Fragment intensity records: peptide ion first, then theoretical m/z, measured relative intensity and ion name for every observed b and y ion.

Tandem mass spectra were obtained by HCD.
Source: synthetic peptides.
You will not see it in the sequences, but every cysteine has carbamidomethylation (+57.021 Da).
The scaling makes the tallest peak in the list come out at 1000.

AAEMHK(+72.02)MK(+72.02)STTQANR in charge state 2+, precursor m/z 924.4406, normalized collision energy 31
143.0815=188 "b_2"
175.1190=637 "y_1"
272.1241=366 "b_3"
289.1619=207 "y_2"
360.1990=96 "y_3"
403.1646=37 "b_4"
488.2576=55 "y_4"
540.2235=540 "b_5"
589.3052=138 "y_5"
654.8325=85 "y_10^2"
690.3529=282 "y_6"
723.3619=765 "y_11^2"
740.3396=689 "b_6"
777.3849=668 "y_7"
780.3633=50 "b_13^2"
788.8821=252 "y_12^2"
853.4034=104 "y_13^2"
871.3801=90 "b_7"
977.5010=465 "y_8"
1071.4962=239 "b_8"
1108.5415=1000 "y_9"
1158.5282=48 "b_9"
1308.6576=795 "y_10"
1445.7166=35 "y_11"
1576.7571=41 "y_12"
1673.7622=64 "b_14"

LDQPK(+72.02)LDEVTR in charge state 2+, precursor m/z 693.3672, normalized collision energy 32
175.1190=77 "y_1"
229.1183=208 "b_2"
276.1666=99 "y_2"
357.1768=138 "b_3"
375.2350=78 "y_3"
454.2296=5 "b_4"
466.7560=43 "y_7^2"
504.2776=131 "y_4"
515.2824=658 "y_8^2"
579.3117=8 "y_9^2"
619.3046=316 "y_5"
654.3457=14 "b_5"
732.3887=284 "y_6"
767.4298=1 "b_6"
882.4567=2 "b_7"
932.5048=153 "y_7"
1011.4993=2 "b_8"
1029.5575=1000 "y_8"
1157.6161=45 "y_9"
1272.6431=27 "y_10"

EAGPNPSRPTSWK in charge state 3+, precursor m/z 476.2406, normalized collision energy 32
147.1128=326 "y_1"
201.0870=95 "b_2"
210.6157=2 "y_3^2"
258.1085=55 "b_3"
333.1921=50 "y_2"
387.7165=20 "y_6^2"
431.2325=56 "y_7^2"
479.7589=1000 "y_8^2"
521.2719=31 "y_4"
536.7803=273 "y_9^2"
585.3067=144 "y_10^2"
613.8174=260 "y_11^2"
618.3246=115 "y_5"
649.3360=55 "y_12^2"
774.4257=20 "y_6"
809.3900=18 "b_8"
861.4577=23 "y_7"
958.5105=83 "y_8"
1072.5535=28 "y_9"

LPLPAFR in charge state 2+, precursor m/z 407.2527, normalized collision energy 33
175.1190=135 "y_1"
211.1441=260 "b_2"
245.6423=135 "y_4^2"
302.1843=9 "y_5^2"
322.1874=31 "y_2"
324.2282=15 "b_3"
393.2245=63 "y_3"
490.2773=1000 "y_4"
603.3613=211 "y_5"
700.4141=199 "y_6"

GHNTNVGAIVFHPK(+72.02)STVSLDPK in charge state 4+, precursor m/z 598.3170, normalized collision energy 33
147.1128=107 "y_1"
195.0876=108 "b_2"
244.1656=1000 "y_2"
262.6142=31 "b_5^2"
309.1306=79 "b_3"
312.1484=21 "b_6^2"
340.6592=34 "b_7^2"
359.1925=34 "y_3"
376.1777=23 "b_8^2"
410.1783=83 "b_4"
472.2766=20 "y_4"
524.2212=346 "b_5"
559.3086=90 "y_5"
572.3164=89 "y_10^2"
623.2896=79 "b_6"
640.8459=71 "y_11^2"
658.3770=28 "y_6"
680.3110=117 "b_7"
714.3801=85 "y_12^2"
751.3482=211 "b_8"
759.4247=12 "y_7"
763.9143=171 "y_13^2"
816.4181=8 "b_15^2"
820.4564=134 "y_14^2"
846.4567=44 "y_8"
855.9749=49 "y_15^2"
864.4323=36 "b_9"
884.4856=122 "y_16^2"
963.5007=10 "b_10"
1046.5729=24 "y_9"
1110.5691=18 "b_11"
1143.6256=320 "y_10"
1247.6279=9 "b_12"
1280.6844=36 "y_11"
1427.7529=18 "y_12"
1526.8213=47 "y_13"

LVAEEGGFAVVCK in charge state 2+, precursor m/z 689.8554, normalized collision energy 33
147.1128=1000 "y_1"
213.1598=330 "b_2"
284.1969=61 "b_3"
307.1435=148 "y_2"
406.2119=121 "y_3"
505.2803=94 "y_4"
576.3174=158 "y_5"
780.4073=87 "y_7"
837.4287=109 "y_8"
966.4713=131 "y_9"
1166.5510=254 "y_11"
1232.5980=528 "b_12"

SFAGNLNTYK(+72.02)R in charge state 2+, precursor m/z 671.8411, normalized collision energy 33
175.1190=747 "y_1"
235.1077=774 "b_2"
306.1448=137 "b_3"
363.1663=115 "b_4"
375.2350=191 "y_2"
538.2984=195 "y_3"
590.2933=84 "b_6"
639.3461=335 "y_4"
753.3890=837 "y_5"
866.4730=526 "y_6"
980.5160=301 "y_7"
1037.5375=750 "y_8"
1108.5746=1000 "y_9"

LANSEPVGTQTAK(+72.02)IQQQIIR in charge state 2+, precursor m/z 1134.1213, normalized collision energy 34
175.1190=379 "y_1"
185.1284=175 "b_2"
288.2030=104 "y_2"
299.1714=231 "b_3"
386.2034=123 "b_4"
401.2871=149 "y_3"
515.2460=59 "b_5"
529.3456=167 "y_4"
657.4042=222 "y_5"
785.4628=483 "y_6"
877.0020=259 "y_15^2"
898.5469=502 "y_7"
1098.6630=412 "y_8"
1169.7001=428 "y_9"
1270.7478=469 "y_10"
1398.8064=397 "y_11"
1499.8540=159 "y_12"
1556.8755=839 "y_13"
1752.9967=1000 "y_15"

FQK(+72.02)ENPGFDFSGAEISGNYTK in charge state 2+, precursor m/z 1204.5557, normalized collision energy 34
147.1128=169 "y_1"
248.1605=406 "y_2"
276.1343=502 "b_2"
411.2238=241 "y_3"
476.2504=1000 "b_3"
525.2667=76 "y_4"
582.2882=336 "y_5"
605.2930=314 "b_4"
669.3203=825 "y_6"
719.3359=72 "b_5"
782.4043=413 "y_7"
845.3914=190 "y_16^2"
911.4469=210 "y_8"
982.4840=146 "y_9"
1039.5055=349 "y_10"
1126.5375=348 "y_11"
1273.6060=371 "y_12"
1388.6328=314 "y_13"
1535.7013=107 "y_14"
1592.7228=110 "y_15"
1689.7755=639 "y_16"
1803.8184=69 "y_17"
1932.8610=65 "y_18"